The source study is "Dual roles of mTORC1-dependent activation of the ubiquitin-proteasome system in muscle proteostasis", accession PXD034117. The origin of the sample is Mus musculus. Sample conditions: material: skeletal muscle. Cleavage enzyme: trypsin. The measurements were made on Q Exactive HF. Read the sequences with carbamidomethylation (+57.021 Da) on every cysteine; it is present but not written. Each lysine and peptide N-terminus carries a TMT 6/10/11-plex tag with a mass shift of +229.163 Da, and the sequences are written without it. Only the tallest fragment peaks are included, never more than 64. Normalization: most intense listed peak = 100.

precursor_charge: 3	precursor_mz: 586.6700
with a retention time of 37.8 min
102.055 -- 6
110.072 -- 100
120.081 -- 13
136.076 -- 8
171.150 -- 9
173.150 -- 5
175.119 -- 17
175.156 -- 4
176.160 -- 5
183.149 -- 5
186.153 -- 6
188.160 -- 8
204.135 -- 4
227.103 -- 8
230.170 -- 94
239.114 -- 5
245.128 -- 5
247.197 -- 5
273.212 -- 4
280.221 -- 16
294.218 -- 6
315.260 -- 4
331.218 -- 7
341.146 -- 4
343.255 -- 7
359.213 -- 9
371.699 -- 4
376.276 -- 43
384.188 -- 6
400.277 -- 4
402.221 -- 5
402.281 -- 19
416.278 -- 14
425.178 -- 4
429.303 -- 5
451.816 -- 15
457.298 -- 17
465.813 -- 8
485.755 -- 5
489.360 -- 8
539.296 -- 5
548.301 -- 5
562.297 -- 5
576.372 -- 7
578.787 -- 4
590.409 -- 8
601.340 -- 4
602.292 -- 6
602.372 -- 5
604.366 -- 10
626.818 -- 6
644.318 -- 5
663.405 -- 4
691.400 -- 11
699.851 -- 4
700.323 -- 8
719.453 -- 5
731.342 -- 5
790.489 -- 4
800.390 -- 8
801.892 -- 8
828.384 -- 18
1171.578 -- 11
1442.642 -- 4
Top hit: KPFVPENSPER
Chance of being right: 99%
Lower-ranked matches: nothing close
Formula: C74[13C]8H130N18[15N]2O22 | Calculated mass: 1756.9878 Da | Mass error: +0.2 ppm | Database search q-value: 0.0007 | Protein: Surfeit locus protein 1 (Surf1, P09925) | Protein positions: 220-230 | Species: Mus musculus | Neutral mass: 1756.988 Da | Order not shown by the fragments: P2-F3, P5-E6, N7-E10
Marked peaks: 102.06 immonium E, 120.08 immonium F, 175.12 y1, 230.17 cleaved tag, 294.22 b1^2+, 384.19 y3-NH3, 416.28 b3^2+, 457.30 b4-NH3^2+, 465.81 b4^2+, 602.29 y5, 828.38 y7, 1171.58 y10
Probably co-isolated: LNFSHGTHEYHAETIK [z=4] - 376.28 y1, 489.36 y2, 590.41 y3, 604.37 b3, 691.40 b4, 719.45 y4, 790.49 y5